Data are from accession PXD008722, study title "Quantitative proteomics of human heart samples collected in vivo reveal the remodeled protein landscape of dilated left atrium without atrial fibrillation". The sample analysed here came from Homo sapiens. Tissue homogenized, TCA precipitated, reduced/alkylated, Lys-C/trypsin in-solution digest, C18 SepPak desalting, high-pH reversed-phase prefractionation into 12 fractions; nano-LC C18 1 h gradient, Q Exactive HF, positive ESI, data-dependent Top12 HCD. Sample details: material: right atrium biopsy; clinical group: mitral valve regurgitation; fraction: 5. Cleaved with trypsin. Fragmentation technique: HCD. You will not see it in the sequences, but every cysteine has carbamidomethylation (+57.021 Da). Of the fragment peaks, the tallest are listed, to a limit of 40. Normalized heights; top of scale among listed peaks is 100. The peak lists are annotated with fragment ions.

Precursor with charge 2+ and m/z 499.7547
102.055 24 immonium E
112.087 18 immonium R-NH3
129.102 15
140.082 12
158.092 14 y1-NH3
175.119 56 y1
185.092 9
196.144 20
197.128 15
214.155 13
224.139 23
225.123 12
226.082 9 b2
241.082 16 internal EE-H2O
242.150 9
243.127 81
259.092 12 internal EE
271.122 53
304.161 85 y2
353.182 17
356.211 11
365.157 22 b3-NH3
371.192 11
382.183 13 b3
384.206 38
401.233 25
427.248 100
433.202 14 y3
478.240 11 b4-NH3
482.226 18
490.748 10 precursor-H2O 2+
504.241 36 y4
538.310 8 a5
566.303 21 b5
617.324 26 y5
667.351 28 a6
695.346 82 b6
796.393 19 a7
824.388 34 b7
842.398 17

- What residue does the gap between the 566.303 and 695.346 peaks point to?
  The step is 129.043; glutamate (E) has residue mass 129.043 and matches it.

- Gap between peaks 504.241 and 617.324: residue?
  They sit 113.083 apart, and that matches leucine or isoleucine (L/I) (residue mass 113.084).

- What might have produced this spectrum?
  (pyro)-QNRLAEER - almost certain

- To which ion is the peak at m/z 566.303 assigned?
  Ion: b5. m/z: 566.303. Corresponds to the first 5 residues (QNRLA), charge 1+.

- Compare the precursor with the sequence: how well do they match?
  The error is +0.7 ppm relative to the theoretical m/z of 499.7543.

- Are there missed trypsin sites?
  1 missed: after R3.